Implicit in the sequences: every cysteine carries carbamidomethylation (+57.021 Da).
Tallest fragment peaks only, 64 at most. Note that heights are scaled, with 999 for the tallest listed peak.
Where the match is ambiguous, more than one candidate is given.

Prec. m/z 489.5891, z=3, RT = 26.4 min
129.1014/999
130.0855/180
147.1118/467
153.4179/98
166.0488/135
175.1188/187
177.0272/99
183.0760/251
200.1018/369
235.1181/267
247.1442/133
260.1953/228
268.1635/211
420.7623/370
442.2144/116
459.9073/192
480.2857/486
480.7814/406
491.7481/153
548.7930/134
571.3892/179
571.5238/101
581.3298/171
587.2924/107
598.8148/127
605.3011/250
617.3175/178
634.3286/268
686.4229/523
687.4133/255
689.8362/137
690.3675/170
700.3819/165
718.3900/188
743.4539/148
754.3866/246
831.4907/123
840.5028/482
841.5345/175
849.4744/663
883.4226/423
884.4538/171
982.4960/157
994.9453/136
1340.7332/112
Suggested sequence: AQATLVEHELAER, secure
Elemental formula: C62H103N19O22 | Calculated mass: 1465.7525 Da | Matched intensity: 23% | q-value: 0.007 | Precursor neutral mass: 1465.745 Da | Residues the ladder does not order: A1-Q2, T4-L5, E9-E12
Explained peaks:
129.1014/999 [unknown]
130.0855/180 [unknown]
147.1118/467 [unknown]
153.4179/98 [unknown]
166.0488/135 [unknown]
175.1188/187 [y1]
177.0272/99 [unknown]
183.0760/251 [b2-NH3]
200.1018/369 [b2]
235.1181/267 [unknown]
247.1442/133 [unknown]
260.1953/228 [unknown]
268.1635/211 [unknown]
420.7623/370 [unknown]
442.2144/116 [y7 2+]
459.9073/192 [unknown]
480.2857/486 [unknown]
480.7814/406 [unknown]
491.7481/153 [y8 2+]
548.7930/134 [unknown]
571.3892/179 [unknown]
571.5238/101 [unknown]
581.3298/171 [unknown]
587.2924/107 [unknown]
598.8148/127 [y10 2+]
605.3011/250 [unknown]
617.3175/178 [y5]
634.3286/268 [y11 2+]
686.4229/523 [unknown]
687.4133/255 [unknown]
689.8362/137 [y12-NH3 2+]
690.3675/170 [unknown]
700.3819/165 [unknown]
718.3900/188 [unknown]
743.4539/148 [unknown]
754.3866/246 [y6]
831.4907/123 [unknown]
840.5028/482 [unknown]
841.5345/175 [unknown]
849.4744/663 [unknown]
883.4226/423 [y7]
884.4538/171 [unknown]
982.4960/157 [y8]
994.9453/136 [unknown]
1340.7332/112 [unknown]

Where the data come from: The digest was prepared with trypsin. Run on Orbitrap Exploris 480, fragmented with HCD.